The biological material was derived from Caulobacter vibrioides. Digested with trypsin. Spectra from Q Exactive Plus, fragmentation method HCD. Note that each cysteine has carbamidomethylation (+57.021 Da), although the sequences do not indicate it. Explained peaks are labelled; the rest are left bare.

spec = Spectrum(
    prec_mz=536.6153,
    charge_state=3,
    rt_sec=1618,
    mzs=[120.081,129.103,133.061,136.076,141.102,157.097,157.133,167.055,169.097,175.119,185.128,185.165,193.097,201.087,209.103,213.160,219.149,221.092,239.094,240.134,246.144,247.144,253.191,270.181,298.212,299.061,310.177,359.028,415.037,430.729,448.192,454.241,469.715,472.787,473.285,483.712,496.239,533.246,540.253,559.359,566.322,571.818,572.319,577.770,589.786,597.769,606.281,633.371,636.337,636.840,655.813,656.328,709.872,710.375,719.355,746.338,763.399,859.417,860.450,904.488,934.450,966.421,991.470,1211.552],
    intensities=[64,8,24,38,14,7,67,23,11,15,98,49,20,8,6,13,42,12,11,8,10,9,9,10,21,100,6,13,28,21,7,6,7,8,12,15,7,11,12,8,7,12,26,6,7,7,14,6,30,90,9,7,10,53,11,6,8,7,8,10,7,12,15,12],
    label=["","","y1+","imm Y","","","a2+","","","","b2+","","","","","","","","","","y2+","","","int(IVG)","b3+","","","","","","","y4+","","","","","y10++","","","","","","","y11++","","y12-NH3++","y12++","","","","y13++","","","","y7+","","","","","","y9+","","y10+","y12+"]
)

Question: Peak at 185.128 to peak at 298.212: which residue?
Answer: The interval measures 113.084 and matches leucine or isoleucine (L/I), residue mass 113.084.

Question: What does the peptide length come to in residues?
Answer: Residue count: 16.

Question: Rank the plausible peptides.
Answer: {"IAIVGYGSQGHAHALN": "99%"}

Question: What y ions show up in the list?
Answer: y1, y2, y4, y7, y9, y10, y11, y12 and y13.

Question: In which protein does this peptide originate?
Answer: Ketol-acid reductoisomerase (NADP(+)) (ilvC, B8GXW2), residues 19 to 34.

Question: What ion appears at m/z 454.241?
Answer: The peak at m/z 454.241 belongs to y4+, i.e. the last 4 residues (HALN), charge 1+.